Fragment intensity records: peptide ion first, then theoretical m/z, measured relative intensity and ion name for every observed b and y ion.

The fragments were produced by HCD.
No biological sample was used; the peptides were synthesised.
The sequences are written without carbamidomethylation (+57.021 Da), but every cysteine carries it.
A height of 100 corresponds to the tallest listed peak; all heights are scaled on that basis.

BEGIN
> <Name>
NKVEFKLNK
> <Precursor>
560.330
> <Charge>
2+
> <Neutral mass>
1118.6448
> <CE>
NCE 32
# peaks
877.514 <100%> y7
778.446 <81%> y6
243.145 <57%> b2
342.214 <46%> b3
649.403 <31%> y5
261.156 <29%> y2
503.308 <25%> y8^2+
374.240 <23%> y3
147.113 <16%> y1
502.335 <14%> y4
859.504 <12%> b7
471.256 <9%> b4
973.547 <5%> b8
439.261 <3%> y7^2+
746.420 <3%> b6
487.277 <2%> b8^2+
1005.609 <1%> y8
END

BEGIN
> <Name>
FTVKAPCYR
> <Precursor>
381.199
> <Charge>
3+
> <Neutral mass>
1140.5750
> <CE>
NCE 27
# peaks
595.266 <100%> y4
666.303 <98%> y5
397.703 <53%> y6^2+
794.398 <40%> y6
497.761 <27%> y8^2+
298.136 <17%> y4^2+
447.237 <14%> y7^2+
249.123 <8%> b2
338.182 <7%> y2
175.119 <4%> y1
333.655 <2%> y5^2+
547.324 <2%> b5
END

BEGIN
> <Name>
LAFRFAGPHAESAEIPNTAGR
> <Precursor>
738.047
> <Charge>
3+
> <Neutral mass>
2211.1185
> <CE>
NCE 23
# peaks
615.321 <100%> y6
742.868 <100%> b14^2+
799.410 <80%> b15^2+
599.312 <60%> b11^2+
499.272 <40%> b9^2+
534.791 <40%> b10^2+
642.828 <40%> b12^2+
678.346 <40%> b13^2+
728.405 <20%> y7
857.448 <20%> y8
1015.517 <20%> y10
END

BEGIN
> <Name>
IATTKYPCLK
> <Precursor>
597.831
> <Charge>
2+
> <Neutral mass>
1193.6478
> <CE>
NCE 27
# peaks
505.771 <100%> y8^2+
541.289 <76%> y9^2+
680.344 <50%> y5
517.280 <43%> y4
185.128 <36%> b2
1010.534 <36%> y8
909.486 <24%> y7
808.439 <21%> y6
678.382 <14%> b6
147.113 <13%> y1
286.176 <13%> b3
455.247 <11%> y7^2+
1081.571 <9%> y9
260.197 <7%> y2
404.723 <7%> y6^2+
515.319 <7%> b5
935.466 <7%> b8
1048.550 <7%> b9
387.224 <4%> b4
420.228 <3%> y3
468.236 <2%> b8^2+
524.778 <1%> b9^2+
END

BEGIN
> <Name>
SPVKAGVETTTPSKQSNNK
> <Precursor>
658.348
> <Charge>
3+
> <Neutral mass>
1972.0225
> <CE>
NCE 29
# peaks
902.469 <100%> y8
451.738 <75%> y8^2+
781.394 <55%> y15^2+
845.442 <50%> y16^2+
185.092 <30%> b2
745.876 <30%> y14^2+
894.976 <22%> y17^2+
284.160 <19%> b3
768.425 <17%> b8
483.293 <15%> b5
502.262 <15%> y9^2+
1003.517 <15%> y9
603.310 <13%> y11^2+
1071.568 <13%> b11
435.240 <12%> b9^2+
590.289 <12%> y5
869.473 <12%> b9
805.416 <11%> y7
147.113 <10%> y1
412.255 <10%> b4
970.520 <10%> b10
462.231 <9%> y4
639.382 <9%> b7
667.831 <8%> y12^2+
1104.564 <8%> y10
261.156 <7%> y2
718.384 <7%> y6
913.966 <7%> b18^2+
856.944 <6%> b17^2+
384.716 <5%> b8^2+
485.764 <4%> b10^2+
717.365 <4%> y13^2+
359.696 <3%> y6^2+
375.199 <3%> y3
540.314 <3%> b6
552.786 <3%> y10^2+
799.923 <3%> b16^2+
1205.612 <3%> y11
943.503 <2%> y18^2+
END

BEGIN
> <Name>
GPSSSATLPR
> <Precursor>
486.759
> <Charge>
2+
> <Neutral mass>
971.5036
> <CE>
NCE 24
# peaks
818.437 <100%> y8
644.373 <88%> y6
557.341 <77%> y5
731.405 <68%> y7
486.303 <66%> y4
155.081 <45%> b2
242.114 <43%> b3
272.172 <42%> y2
458.248 <35%> y9^2+
385.256 <21%> y3
329.146 <16%> b4
416.178 <12%> b5
701.346 <7%> b8
175.119 <3%> y1
588.262 <3%> b7
409.722 <2%> y8^2+
END

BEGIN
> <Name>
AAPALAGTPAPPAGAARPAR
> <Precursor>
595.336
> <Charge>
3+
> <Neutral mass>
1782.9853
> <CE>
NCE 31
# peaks
566.323 <100%> y12^2+
645.357 <84%> y14^2+
680.876 <79%> y15^2+
482.278 <41%> y10^2+
737.418 <34%> y16^2+
616.847 <15%> y13^2+
772.936 <15%> y17^2+
311.171 <14%> b4
424.255 <12%> b5
240.134 <11%> b3
495.293 <7%> b6
517.796 <6%> y11^2+
963.548 <6%> y10
821.452 <5%> b10
343.209 <4%> y3
175.119 <3%> y1
653.362 <3%> b8
866.495 <3%> y9
433.751 <2%> y9^2+
552.314 <2%> b7
143.081 <1%> b2
END

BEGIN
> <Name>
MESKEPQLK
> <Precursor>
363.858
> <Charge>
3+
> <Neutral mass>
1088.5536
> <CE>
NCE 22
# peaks
415.243 <100%> y7^2+
479.764 <67%> y8^2+
485.308 <38%> y4
614.351 <17%> y5
261.090 <13%> b2
147.113 <8%> y1
243.158 <7%> y4^2+
371.727 <7%> y6^2+
260.197 <6%> y2
303.134 <4%> b5^2+
605.260 <2%> b5
742.446 <2%> y6
388.255 <1%> y3
415.689 <1%> b7^2+
END

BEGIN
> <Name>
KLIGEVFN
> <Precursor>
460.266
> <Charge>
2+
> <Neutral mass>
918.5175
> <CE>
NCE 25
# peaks
133.061 <100%> y1
640.403 <66%> b6
787.471 <64%> b7
280.129 <41%> y2
541.334 <21%> b5
355.270 <19%> b3
242.186 <5%> b2
379.198 <5%> y3
678.346 <4%> y6
565.262 <2%> y5
END